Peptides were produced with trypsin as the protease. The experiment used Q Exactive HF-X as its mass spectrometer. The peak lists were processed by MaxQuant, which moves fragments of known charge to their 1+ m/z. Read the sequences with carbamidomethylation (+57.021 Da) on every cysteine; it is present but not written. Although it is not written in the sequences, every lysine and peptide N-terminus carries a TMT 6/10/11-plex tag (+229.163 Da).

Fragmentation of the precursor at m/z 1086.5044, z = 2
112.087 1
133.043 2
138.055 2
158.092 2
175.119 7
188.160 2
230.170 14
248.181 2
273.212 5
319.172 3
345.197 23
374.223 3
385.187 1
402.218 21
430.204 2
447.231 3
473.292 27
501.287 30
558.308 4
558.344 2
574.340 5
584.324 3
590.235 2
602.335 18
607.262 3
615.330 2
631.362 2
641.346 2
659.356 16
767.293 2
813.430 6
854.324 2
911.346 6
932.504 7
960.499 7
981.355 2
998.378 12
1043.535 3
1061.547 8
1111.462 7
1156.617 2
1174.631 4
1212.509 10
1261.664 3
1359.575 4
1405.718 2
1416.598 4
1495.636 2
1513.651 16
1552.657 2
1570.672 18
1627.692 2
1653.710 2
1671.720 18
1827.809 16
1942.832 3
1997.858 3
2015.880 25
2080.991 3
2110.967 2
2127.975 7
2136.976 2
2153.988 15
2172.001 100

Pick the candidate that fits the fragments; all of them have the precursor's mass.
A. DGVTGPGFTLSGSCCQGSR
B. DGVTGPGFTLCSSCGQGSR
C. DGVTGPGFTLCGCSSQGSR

Choice A, DGVTGPGFTLSGSCCQGSR. Ion types: b and y; matched: 27 for A, 22 for B and 22 for C.

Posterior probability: 0.99
Annotated peaks: prec+ (2172.001); b3+ (501.287); a3+ (473.292); b1+ (345.197); b2+ (402.218); y16+ (1671.720); y15+ (1570.672); b4+ (602.335); b5+ (659.356); y14+ (1513.651); y18+ (1827.809); cleaved tag (230.170); y9+ (998.378); y11+ (1212.509); b9+ (1061.547); b8+ (960.499); y10+ (1111.462); a8+ (932.504); y1+ (175.119); y8+ (911.346); b7+ (813.430); a4+ (574.340); b10+ (1174.631); y12+ (1359.575); y13+ (1416.598); a2+ (374.223); y3+ (319.172); y5+ (607.262); b4-H2O+ (584.324); y4+ (447.231); b9-H2O+ (1043.535); b11+ (1261.664); b5-H2O+ (641.346); y7+ (854.324); b10-H2O+ (1156.617); y6+ (767.293); y1-NH3+ (158.092); a5+ (631.362); y4-NH3+ (430.204); y16-H2O+ (1653.710); y5-NH3+ (590.235); b13+ (1405.718); y9-NH3+ (981.355); y15-H2O+ (1552.657); y14-H2O+ (1495.636); imm C(cam) (133.043); imm R-NH3 (112.087)